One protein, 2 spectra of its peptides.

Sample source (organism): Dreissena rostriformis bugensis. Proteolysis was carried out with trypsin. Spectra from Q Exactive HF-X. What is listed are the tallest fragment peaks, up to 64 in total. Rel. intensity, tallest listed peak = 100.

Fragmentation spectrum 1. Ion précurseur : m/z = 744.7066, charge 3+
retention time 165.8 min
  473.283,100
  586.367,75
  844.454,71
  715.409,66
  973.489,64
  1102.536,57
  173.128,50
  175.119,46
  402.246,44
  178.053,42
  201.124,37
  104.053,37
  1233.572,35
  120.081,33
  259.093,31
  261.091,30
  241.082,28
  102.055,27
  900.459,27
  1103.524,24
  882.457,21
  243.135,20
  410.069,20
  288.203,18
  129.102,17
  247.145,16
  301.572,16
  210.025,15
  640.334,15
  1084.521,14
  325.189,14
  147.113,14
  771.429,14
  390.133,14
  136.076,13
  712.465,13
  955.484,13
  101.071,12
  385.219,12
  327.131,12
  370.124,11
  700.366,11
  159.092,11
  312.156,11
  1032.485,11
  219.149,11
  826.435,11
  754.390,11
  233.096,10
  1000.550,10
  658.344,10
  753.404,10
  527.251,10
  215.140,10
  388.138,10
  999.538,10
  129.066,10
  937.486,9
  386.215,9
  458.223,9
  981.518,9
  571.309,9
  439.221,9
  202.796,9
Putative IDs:
#1 TVEQSLLEVMEEEELANLR [very strong]
Explained peaks: 101.071: immonium Q, 102.055: immonium E, 104.053: immonium M, 173.128: a(2), 175.119: y(1), 201.124: b(2), 215.140: int. LE-CO, 233.096: int. ME-CO, 241.082: int. EE-H2O, 243.135: int. LE, 259.093: int. EE, 261.091: int. ME, 288.203: y(2), 312.156: b(3)-H2O, 385.219: y(3)-NH3, 390.133: int. MEE, 402.246: y(3), 458.223: b(4), 473.283: y(4), 527.251: b(5)-H2O, 586.367: y(5), 640.334: b(6)-H2O, 658.344: b(6), 715.409: y(6), 753.404: b(7)-H2O, 754.390: b(7)-NH3, 771.429: b(7), 826.435: y(7)-H2O, 844.454: y(7), 882.457: b(8)-H2O, 900.459: b(8), 955.484: y(8)-H2O, 973.489: y(8), 981.518: b(9)-H2O, 999.538: b(9), 1000.550: b(9) 13C, 1084.521: y(9)-H2O, 1102.536: y(9), 1233.572: y(10)

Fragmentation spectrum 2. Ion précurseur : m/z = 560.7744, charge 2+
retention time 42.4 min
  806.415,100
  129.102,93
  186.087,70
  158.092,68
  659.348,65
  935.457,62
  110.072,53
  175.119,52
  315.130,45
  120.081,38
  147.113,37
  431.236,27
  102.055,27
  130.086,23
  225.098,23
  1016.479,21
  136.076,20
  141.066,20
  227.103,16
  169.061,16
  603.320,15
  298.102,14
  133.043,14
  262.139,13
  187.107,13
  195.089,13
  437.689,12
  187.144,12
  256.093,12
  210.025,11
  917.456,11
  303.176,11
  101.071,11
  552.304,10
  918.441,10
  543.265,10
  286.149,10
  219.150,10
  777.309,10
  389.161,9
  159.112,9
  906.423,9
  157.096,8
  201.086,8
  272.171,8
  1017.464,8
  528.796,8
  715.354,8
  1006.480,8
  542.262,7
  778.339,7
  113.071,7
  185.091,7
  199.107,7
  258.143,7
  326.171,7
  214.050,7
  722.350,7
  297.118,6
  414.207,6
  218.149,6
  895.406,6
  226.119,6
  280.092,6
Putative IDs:
#1 NAEFVEQQR [very strong]
Explained peaks: 101.071: immonium Q, 102.055: immonium E, 120.081: immonium F, 158.092: a(2), 169.061: b(2)-NH3, 175.119: y(1), 186.087: b(2), 201.086: int. AE, 286.149: y(2)-NH3, 297.118: b(3)-H2O, 298.102: b(3)-NH3, 303.176: y(2), 315.130: b(3), 414.207: y(3)-NH3, 431.236: y(3), 542.262: y(4)-H2O, 659.348: y(5), 806.415: y(6), 917.456: y(7)-H2O, 935.457: y(7)

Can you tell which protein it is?
Uncharacterized protein (DPMN_128434, A0A9D4IJY3, Dreissena polymorpha).

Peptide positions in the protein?
TVEQSLLEVMEEEELANLR (180-198), NAEFVEQQR (209-217).

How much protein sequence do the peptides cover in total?
A total of 28 of 389 residues (7%).